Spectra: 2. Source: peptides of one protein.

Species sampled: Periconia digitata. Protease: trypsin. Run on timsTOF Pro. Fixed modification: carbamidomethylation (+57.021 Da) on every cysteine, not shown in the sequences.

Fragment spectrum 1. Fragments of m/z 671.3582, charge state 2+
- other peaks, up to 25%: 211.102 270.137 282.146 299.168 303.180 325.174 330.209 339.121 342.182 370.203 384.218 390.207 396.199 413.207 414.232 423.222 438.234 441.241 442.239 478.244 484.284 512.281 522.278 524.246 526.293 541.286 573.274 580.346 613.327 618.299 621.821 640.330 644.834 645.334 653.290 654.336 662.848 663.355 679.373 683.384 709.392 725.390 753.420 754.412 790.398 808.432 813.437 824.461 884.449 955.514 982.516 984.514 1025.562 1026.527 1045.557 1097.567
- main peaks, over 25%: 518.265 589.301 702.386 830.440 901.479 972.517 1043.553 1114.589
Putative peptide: VQAAAAQLAQSQR
Assignment confidence: 99%
What each peak is:
303.180 → y(2)
390.207 → y(3)
518.265 → y(4)
589.301 → y(5)
702.386 → y(6)
830.440 → y(7)
901.479 → y(8)
972.517 → y(9)
1043.553 → y(10)
522.278 → y(10)^2
1114.589 → y(11)
621.821 → y(12)^2
299.168 → b(3)
370.203 → b(4)
441.241 → b(5)
512.281 → b(6)
640.330 → b(7)
753.420 → b(8)
824.461 → b(9)
884.449 → y(8)-NH3
442.239 → y(8)-H2O^2
478.244 → y(9)-NH3^2
1026.527 → y(10)-NH3
1097.567 → y(11)-NH3
282.146 → b(3)-NH3
484.284 → a(6)
662.848 → p-NH3^2

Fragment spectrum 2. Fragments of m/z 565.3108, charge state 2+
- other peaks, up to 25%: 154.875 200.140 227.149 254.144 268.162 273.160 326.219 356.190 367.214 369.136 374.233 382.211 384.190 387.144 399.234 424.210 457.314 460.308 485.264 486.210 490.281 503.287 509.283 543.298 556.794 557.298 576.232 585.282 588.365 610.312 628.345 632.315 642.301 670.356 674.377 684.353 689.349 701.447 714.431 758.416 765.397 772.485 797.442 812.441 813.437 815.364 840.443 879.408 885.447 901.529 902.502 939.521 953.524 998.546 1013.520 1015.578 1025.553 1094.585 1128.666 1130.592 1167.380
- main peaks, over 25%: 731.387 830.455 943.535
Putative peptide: WLVVEEQVK
Assignment confidence: 99%
What each peak is:
374.233 → y(3)
503.287 → y(4)
632.315 → y(5)
731.387 → y(6)
830.455 → y(7)
943.535 → y(8)
399.234 → b(3)
485.264 → y(4)-H2O
812.441 → y(7)-H2O
813.437 → y(7)-NH3
556.794 → p-NH3^2
369.136 → EEQ-H2O internal
387.144 → EEQ internal
486.210 → VEEQ internal
Probably mixed in: LNEAIQILSK, 2+, precursor 564.83. Ions: y(4) 460.308, y(5) 588.365, y(6) 701.447, y(7) 772.485, y(8) 901.529

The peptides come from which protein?
Meiotically up-regulated protein Msb1/Mug8 domain-containing protein (PDIGIT_LOCUS4572, A0A9W4UC31).

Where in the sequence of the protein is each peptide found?
WLVVEEQVK (510-518), VQAAAAQLAQSQR (582-594).

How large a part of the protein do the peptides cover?
22 of 1030 residues (2%).